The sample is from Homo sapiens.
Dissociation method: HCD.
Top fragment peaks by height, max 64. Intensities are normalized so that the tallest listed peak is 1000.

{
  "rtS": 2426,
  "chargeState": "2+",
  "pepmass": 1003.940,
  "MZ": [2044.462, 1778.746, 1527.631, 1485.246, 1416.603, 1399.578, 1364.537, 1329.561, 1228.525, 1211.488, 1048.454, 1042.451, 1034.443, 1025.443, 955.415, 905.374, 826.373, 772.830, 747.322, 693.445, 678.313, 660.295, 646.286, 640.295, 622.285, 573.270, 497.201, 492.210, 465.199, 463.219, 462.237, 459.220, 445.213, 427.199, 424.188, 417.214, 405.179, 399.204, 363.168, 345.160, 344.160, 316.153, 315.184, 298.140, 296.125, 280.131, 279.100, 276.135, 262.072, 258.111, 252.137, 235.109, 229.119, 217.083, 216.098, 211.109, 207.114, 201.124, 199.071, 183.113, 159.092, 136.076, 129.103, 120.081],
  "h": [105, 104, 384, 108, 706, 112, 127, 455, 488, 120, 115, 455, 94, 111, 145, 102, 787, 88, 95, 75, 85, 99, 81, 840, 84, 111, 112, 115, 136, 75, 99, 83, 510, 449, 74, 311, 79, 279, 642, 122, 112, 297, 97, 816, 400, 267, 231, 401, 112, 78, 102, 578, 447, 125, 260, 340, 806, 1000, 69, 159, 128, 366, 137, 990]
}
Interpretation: EVSFQSTGESEWKDTNY
Reliability: 0.99
Other possibilities: nothing close
PTMs: none | Calculated mass: 2005.8541 Da | Share of listed intensity explained: 80% | Backbone bonds with an ion: 11 of 16 | From protein: Complement component 1 Q subcomponent-binding protein, mitochondrial (C1QBP, Q07021) | Taxon: Homo sapiens | Measured neutral mass: 2005.865 Da | Residues the ladder does not order: E1-V2, G8-E9, K13-T15, N16-Y17
Ion assignments:
y2	296.125
y5	640.295
y6	826.373
y7	955.415
y8	1042.451
y10	1228.525
y11	1329.561
y12	1416.603
y13++	772.830
y15	1778.746
b2	229.119
b3	316.153
b4	463.219
b6	678.313
y2-NH3	279.100
y5-H2O	622.285
y10-NH3	1211.488
y12-NH3	1399.578
y13-NH3	1527.631
b2-H2O	211.109
b3-H2O	298.140
b4-H2O	445.213
b5-H2O	573.270
b6-H2O	660.295
b10-H2O	1034.443
a2	201.124
int. ES-H2O	199.071
int. SF-CO	207.114
int. QS	216.098
int. ES	217.083
int. SF	235.109
int. FQ	276.135
int. WK	315.184
int. SFQ	363.168
int. KDTN	459.220
int. VSFQ	462.237
immonium F	120.081
immonium Y	136.076
immonium W	159.092